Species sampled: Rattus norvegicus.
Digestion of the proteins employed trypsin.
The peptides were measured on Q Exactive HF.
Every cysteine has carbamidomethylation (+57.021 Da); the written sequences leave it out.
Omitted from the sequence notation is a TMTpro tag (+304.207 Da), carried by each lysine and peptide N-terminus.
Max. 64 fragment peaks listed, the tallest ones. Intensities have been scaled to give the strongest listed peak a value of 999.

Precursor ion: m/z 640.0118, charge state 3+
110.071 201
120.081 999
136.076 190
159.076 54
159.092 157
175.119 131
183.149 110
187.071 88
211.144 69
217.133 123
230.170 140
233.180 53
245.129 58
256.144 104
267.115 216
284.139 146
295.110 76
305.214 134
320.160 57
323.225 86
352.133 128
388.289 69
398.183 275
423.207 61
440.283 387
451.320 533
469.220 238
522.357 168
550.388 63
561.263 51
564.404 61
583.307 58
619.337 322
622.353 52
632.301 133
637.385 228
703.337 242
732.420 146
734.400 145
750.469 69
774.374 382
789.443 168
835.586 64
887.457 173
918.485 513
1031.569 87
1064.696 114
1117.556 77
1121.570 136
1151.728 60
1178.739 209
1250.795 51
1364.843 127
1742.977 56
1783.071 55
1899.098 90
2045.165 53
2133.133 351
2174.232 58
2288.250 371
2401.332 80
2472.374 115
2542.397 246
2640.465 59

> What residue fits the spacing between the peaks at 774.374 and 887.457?
Spacing 113.083 -> leucine or isoleucine (L/I), residue mass 113.084.

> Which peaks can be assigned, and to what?
175.119	y1
561.263	y4
632.301	y5
703.337	y6
774.374	y7
887.457	y8
619.337	b3
732.420	b4
789.443	b5
918.485	b6
1031.569	b7
305.214	tag ion

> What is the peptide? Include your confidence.
AQDLGELLAAAEQER (almost certain)

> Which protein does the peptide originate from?
Leucine rich repeat containing 45 (Lrrc45, A0A0G2K878), residues 384 to 398; number of other genes with the same peptide: 1.

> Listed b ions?
b3, b4, b5, b6 and b7.

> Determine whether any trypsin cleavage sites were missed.
Missed sites: 0.

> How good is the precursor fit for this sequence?
The deviation from the calculated m/z of 640.0115 is +0.4 ppm.